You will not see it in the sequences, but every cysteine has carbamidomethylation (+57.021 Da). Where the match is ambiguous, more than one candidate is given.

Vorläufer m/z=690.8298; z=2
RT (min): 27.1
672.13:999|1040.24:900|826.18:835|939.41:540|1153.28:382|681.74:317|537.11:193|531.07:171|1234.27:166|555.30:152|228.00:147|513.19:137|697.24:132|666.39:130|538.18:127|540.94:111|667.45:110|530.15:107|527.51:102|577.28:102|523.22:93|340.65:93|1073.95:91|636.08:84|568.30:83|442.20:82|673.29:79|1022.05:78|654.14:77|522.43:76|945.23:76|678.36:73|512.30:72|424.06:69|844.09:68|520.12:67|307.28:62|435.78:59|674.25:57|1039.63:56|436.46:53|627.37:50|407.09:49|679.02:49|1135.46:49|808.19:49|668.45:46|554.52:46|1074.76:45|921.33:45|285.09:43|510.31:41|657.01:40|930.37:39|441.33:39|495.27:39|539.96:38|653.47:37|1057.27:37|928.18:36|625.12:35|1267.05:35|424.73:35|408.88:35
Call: LNITLECTECK
Estimated probability: 99%
Modifications: only the fixed ones; Molecular formula: C56H97N15O21S2; Mass error: +1.9 ppm; Intensity explained: 55%; Backbone bonds with an ion: 8 of 10; Protein: Large ribosomal subunit protein bL33 (rpmG, A0A2T5ILD9); Residues the ladder does not order: L1-N2, E9-C10
Interpreted peaks:
228.00 b(2)
424.06 b(4)-H2O
442.20 b(4)
520.12 y(4)-NH3
537.11 y(4)
555.30 b(5)
568.30 y(9)-H2O²⁺
577.28 y(9)²⁺
666.39 b(6)-H2O
679.02 y(5)-H2O
681.74 parent-H2O²⁺
697.24 y(5)
808.19 y(6)-H2O
826.18 y(6)
921.33 y(7)-H2O
928.18 b(8)-NH3
939.41 y(7)
945.23 b(8)
1040.24 y(8)
1057.27 b(9)-NH3
1135.46 y(9)-H2O
1153.28 y(9)
1234.27 b(10)

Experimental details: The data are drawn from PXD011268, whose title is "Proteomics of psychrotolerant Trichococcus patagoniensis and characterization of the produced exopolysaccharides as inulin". The specimen is from Trichococcus patagoniensis. The protein sample was treated with trypsin for digestion. Instrument: LTQ Orbitrap (fragmentation by CID). Expect fragment mass errors of up to 0.5 m/z.